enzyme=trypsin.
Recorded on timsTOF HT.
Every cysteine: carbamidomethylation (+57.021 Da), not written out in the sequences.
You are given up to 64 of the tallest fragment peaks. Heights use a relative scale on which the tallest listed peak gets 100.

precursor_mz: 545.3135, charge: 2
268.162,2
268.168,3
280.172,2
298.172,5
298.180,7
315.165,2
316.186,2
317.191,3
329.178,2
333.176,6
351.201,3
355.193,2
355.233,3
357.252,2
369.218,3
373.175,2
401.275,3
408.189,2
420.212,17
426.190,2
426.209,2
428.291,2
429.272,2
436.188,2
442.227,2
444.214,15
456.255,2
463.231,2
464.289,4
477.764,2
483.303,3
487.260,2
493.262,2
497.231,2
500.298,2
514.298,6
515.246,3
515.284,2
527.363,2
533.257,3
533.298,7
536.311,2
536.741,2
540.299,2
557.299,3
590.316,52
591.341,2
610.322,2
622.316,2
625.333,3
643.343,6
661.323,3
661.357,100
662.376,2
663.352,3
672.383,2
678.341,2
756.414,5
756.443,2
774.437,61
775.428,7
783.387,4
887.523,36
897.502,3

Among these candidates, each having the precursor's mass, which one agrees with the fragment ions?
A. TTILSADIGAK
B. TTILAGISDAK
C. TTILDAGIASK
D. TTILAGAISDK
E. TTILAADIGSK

Choose B, TTILAGISDAK. Matched b and y ions stand at 5 for A, 10 for B, 5 for C, 8 for D and 7 for E.

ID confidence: very strong, 99%
Assigned peaks: 298.18 (b3-H2O), 315.17 (y3-H2O), 316.19 (b3), 333.18 (y3), 355.23 (ILAG internal), 373.18 (GISD internal), 401.28 (a4), 420.21 (y4), 429.27 (b4), 500.30 (b5), 515.28 (y5-H2O), 533.30 (y5), 536.31 (precursor-H2O^2), 590.32 (y6), 643.34 (y7-H2O), 661.36 (y7), 756.41 (y8-H2O), 774.44 (y8), 887.52 (y9)